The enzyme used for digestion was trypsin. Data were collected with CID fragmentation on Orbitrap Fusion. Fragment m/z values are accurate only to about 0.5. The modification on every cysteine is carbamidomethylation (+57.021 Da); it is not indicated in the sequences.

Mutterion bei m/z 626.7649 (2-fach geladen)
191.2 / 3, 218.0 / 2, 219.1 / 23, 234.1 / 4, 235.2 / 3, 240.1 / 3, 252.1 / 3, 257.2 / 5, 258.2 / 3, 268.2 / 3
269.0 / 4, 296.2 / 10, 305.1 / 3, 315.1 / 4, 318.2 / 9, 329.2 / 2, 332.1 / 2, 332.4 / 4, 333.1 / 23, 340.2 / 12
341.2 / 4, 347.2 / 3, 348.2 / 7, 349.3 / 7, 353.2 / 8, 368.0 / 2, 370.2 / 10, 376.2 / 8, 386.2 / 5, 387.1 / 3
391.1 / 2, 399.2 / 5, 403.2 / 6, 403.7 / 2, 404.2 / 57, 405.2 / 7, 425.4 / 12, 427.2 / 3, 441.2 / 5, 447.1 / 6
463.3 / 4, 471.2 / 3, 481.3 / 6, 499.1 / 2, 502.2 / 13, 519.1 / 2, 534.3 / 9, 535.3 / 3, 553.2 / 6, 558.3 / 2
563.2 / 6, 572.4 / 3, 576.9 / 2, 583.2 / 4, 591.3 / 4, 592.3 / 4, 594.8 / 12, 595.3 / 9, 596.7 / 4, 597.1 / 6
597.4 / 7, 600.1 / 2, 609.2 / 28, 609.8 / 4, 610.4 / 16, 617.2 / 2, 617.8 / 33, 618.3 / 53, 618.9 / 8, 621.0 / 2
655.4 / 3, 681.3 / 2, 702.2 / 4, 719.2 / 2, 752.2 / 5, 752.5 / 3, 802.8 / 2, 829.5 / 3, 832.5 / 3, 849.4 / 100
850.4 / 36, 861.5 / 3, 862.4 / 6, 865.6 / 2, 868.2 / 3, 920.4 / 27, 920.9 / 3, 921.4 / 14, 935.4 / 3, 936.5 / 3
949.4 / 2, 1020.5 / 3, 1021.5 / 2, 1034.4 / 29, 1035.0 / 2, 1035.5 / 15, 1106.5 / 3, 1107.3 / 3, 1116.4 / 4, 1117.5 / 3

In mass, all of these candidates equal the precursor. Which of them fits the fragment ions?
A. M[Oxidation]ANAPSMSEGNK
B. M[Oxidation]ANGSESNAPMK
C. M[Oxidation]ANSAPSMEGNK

A, which is M[Oxidation]ANAPSMSEGNK. How many b and y ions does each candidate match? 16 for A, 6 for B and 9 for C.

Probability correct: 0.99
Assignments:
- 191.2: a2
- 219.1: b2
- 305.1: a3
- 315.1: b3-H2O
- 318.2: y3
- 333.1: b3
- 376.2: a4
- 386.2: b4-H2O
- 404.2: b4
- 405.2: b4 isotope
- 425.4: y8 2+
- 534.3: y5
- 535.3: y5 isotope
- 617.8: parent-H2O 2+
- 719.2: b7
- 849.4: y8
- 850.4: y8 isotope
- 920.4: y9
- 935.4: b9
- 1034.4: y10
- 1106.5: b11